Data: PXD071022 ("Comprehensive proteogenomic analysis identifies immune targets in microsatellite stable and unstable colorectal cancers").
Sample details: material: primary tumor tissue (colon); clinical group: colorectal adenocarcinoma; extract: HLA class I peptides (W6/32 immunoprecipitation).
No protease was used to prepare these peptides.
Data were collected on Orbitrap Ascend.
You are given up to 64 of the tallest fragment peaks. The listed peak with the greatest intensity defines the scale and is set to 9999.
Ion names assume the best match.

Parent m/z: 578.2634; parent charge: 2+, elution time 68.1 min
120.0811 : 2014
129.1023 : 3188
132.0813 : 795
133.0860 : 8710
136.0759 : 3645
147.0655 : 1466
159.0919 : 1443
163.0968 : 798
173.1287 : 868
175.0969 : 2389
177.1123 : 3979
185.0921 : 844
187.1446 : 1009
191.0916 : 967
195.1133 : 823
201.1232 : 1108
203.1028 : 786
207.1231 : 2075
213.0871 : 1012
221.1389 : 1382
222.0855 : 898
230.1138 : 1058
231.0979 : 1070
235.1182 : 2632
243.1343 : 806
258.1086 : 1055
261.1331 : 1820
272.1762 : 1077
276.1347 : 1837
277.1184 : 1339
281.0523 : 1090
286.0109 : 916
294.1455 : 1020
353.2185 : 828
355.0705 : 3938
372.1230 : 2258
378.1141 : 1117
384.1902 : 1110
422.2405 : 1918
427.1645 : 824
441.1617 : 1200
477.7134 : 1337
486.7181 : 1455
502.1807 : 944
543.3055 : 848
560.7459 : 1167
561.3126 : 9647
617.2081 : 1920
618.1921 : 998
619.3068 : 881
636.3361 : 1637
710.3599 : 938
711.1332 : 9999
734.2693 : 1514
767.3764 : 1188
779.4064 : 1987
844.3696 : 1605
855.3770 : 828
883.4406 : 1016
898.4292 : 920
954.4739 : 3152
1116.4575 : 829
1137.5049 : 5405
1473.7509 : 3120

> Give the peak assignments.
294.1455 -> y2; 422.2405 -> y3; 636.3361 -> y5; 767.3764 -> y6; 384.1902 -> y6++; 258.1086 -> b2; 276.1347 -> y2-H2O; 277.1184 -> y2-NH3; 619.3068 -> y5-NH3; 372.1230 -> b3-NH3; 502.1807 -> b4-H2O; 617.2081 -> b5-H2O; 618.1921 -> b5-NH3; 844.3696 -> b7-H2O; 486.7181 -> b8-H2O++; 230.1138 -> a2; 120.0811 -> Imm-F

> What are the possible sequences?
QEMMDVKQF (very high)

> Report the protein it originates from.
Acyl-protein thioesterase 1 (LYPLA1, O75608), residues 213 to 221.

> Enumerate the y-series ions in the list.
y2, y3, y5 and y6.

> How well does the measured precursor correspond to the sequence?
With a calculated m/z of 578.2623, the error comes to +1.9 ppm.